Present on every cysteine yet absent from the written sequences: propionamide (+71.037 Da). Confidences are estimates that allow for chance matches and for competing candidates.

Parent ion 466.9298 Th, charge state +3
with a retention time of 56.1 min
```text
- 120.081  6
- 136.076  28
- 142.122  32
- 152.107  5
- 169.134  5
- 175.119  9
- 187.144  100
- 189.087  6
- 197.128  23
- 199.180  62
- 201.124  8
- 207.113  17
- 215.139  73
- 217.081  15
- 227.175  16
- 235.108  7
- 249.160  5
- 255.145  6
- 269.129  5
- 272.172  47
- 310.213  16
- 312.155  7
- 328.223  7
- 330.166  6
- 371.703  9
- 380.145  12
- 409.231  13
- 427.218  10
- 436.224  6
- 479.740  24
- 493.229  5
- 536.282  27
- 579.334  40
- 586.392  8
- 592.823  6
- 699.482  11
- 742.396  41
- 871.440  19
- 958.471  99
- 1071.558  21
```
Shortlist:
- ITLISEYLGHPR | 0.99
Monoisotopic mass: 1397.7667 Da
Precursor mass error: +0.6 ppm
Share of listed intensity explained: 88%
Bonds covered: 9 of 11
Protein: Low-density lipoprotein receptor-related protein 2 (LRP2, F1N6H1)
Species: Bos taurus
Observed mass: 1397.768 Da
Order not shown by the fragments: I1-T2, L8-G9
Labelled peaks:
y1 175.119
y2 272.172
y3 409.231
y5 579.334
y6 742.396
y6²⁺ 371.703
y7 871.440
y7²⁺ 436.224
y8 958.471
y8²⁺ 479.740
y9 1071.558
y9²⁺ 536.282
y10²⁺ 592.823
b2 215.139
b3 328.223
y2-NH3 255.145
y7-H2O²⁺ 427.218
b2-H2O 197.128
b3-H2O 310.213
a2 187.144
int(SE-CO) 189.087
int(LI-CO) 199.180
int(IS) 201.124
int(SE) 217.081
int(LI) 227.175
int(ISE-H2O) 312.155
int(ISE) 330.166
int(SEY) 380.145
int(ISEY) 493.229
Imm-Y 136.076

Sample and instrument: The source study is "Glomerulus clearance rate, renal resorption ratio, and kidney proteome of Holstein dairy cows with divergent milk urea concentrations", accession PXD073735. Species: Bos taurus. The study asks why Holstein dairy cows with high milk urea concentrations have lower renal clearance of urea, uric acid and creatinine. It compares renal clearance and the kidney cortex and medulla proteome of 9 high-milk-urea cows with 9 low-milk-urea cows kept on the same diet. Protein cleavage by trypsin. Acquisition instrument: Q Exactive HF.